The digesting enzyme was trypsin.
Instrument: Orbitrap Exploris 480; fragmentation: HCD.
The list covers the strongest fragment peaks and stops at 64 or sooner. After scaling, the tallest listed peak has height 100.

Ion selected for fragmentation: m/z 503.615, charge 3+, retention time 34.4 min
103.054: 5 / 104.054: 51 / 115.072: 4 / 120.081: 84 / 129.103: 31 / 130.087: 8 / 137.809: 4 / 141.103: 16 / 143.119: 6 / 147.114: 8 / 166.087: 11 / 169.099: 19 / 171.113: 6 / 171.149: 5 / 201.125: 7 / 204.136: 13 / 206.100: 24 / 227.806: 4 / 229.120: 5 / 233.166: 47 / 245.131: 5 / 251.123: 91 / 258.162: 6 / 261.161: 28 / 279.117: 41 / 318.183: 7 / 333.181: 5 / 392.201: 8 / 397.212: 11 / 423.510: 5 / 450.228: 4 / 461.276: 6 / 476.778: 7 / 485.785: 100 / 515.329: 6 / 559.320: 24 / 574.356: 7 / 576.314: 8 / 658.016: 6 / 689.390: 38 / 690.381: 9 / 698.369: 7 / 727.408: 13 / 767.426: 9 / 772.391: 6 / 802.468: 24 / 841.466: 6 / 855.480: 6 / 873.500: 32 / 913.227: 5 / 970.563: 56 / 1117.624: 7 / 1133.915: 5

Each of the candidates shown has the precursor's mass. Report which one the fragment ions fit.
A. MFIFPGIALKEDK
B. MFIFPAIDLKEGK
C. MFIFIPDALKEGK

Final answer: B, MFIFPAIDLKEGK.

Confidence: almost certain, 99%
Explained peaks: immonium M (104.054); immonium F (120.081); y1-H2O (129.103); y1-NH3 (130.087); int PA-CO (141.103); y1 (147.114); int PA (169.099); int ID-CO (201.125); y2 (204.136); int ID (229.120); int FI-CO (233.166); int FP (245.131); a2 (251.123); int FI (261.161); b2 (279.117); y3 (333.181); b3 (392.201); int PAID (397.212); y4 (461.276); y9-H2O++ (476.778); y9++ (485.785); y10++ (559.320); y5 (574.356); y6 (689.390); y7 (802.468); y8-H2O (855.480); y8 (873.500); y9 (970.563); y10 (1117.624)